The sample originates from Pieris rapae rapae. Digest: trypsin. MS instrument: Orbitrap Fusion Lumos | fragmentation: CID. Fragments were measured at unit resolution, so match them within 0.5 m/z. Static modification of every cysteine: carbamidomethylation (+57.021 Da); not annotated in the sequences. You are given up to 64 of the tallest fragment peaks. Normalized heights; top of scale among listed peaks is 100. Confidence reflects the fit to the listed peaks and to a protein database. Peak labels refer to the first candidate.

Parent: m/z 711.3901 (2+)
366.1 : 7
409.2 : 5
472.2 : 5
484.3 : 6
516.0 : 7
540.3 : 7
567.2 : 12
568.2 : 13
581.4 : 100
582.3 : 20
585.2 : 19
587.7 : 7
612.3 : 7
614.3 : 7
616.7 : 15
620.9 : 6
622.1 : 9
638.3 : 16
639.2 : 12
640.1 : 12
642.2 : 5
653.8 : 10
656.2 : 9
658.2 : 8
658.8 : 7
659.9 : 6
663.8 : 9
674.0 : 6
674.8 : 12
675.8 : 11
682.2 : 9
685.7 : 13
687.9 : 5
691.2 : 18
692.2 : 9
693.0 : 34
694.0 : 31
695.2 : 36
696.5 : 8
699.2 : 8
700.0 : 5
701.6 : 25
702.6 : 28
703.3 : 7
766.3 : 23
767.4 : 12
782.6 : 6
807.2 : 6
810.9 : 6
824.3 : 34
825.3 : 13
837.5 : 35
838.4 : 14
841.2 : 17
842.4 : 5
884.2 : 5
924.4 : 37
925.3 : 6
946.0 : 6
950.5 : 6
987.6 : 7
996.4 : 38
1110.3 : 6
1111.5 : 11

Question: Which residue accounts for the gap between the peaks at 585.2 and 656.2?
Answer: The gap comes to 71.0. The residue that fits is alanine (A), residue mass 71.0.

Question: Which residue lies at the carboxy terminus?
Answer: Arginine, R.

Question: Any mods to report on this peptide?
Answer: Nope.

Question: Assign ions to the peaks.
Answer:
484.3  y(4)
581.4  y(5)
695.2  y(6)
766.3  y(7)
837.5  y(8)
950.5  y(9)
472.2  b(4)
585.2  b(5)
656.2  b(6)
841.2  b(8)
567.2  b(5)-H2O
568.2  b(5)-NH3
638.3  b(6)-H2O
824.3  b(8)-NH3
702.6  p-H2O++
582.3  y(5) 13C
767.4  y(7) 13C
825.3  b(8)-NH3 13C
838.4  y(8) 13C
842.4  b(8) 13C

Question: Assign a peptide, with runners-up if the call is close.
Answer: ELDNLAANPPLVR (very high)

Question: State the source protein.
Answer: Uncharacterized protein (PIBRA_LOCUS13168, A0A9P0TWK3, Pieris brassicae), residues 87 to 99.

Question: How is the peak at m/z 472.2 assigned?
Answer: m/z 472.2 is labelled b(4), which refers to the first 4 residues (ELDN), charge 1+.